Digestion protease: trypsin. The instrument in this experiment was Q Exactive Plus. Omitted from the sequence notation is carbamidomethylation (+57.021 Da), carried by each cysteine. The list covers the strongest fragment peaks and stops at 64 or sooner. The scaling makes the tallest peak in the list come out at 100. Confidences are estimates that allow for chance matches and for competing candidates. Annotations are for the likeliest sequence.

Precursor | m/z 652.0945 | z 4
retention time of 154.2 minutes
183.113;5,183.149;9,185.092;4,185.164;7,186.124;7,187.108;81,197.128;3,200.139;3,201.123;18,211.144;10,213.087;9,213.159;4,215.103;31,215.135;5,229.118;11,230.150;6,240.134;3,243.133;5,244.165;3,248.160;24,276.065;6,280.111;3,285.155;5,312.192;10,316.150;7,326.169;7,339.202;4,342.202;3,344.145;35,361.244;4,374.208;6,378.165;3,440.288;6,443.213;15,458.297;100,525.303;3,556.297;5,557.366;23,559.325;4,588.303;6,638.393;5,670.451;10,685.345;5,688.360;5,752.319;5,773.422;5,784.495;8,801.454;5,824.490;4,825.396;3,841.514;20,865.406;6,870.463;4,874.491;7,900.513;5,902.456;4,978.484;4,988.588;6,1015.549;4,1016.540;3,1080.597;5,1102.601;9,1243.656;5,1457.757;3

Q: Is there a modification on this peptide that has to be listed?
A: None.

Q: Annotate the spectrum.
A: 183.149 [internal PI-CO]; 185.164 [internal VL-CO]; 186.124 [internal GK]; 187.108 [a2]; 197.128 [internal VP]; 201.123 [internal VE-CO]; 211.144 [internal PI]; 213.159 [internal VL]; 215.103 [b2]; 229.118 [internal VE]; 230.150 [y2-H2O]; 243.133 [internal LE]; 248.160 [y2]; 276.065 [internal DC]; 285.155 [internal GNL]; 312.192 [internal PLT]; 316.150 [a3]; 342.202 [internal EVL]; 344.145 [b3]; 361.244 [y3]; 374.208 [internal PIY]; 378.165 [internal YVD]; 440.288 [y4-H2O]; 443.213 [b4]; 458.297 [y4]; 556.297 [b5]; 557.366 [y5]; 588.303 [internal PIYVD]; 670.451 [y6]; 685.345 [b6]; 784.495 [y7]; 824.490 [y8-NH3]; 841.514 [y8]; 870.463 [b8]; 988.588 [y9]; 1016.540 [y18-H2O²⁺]; 1080.597 [b10]; 1243.656 [b11]; 1457.757 [b13]

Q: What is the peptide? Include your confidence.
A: DVEVLEGKPIYVDCFGNLVPLTK, 99%

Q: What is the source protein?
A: Ankyrin-2 (Ank2, Q8C8R3), residues 1339 to 1361.

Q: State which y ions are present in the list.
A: y2, y3, y4, y5, y6, y7, y8 and y9.

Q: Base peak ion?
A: The m/z 458.297 peak is y4, meaning the last 4 residues (PLTK), charge 1+.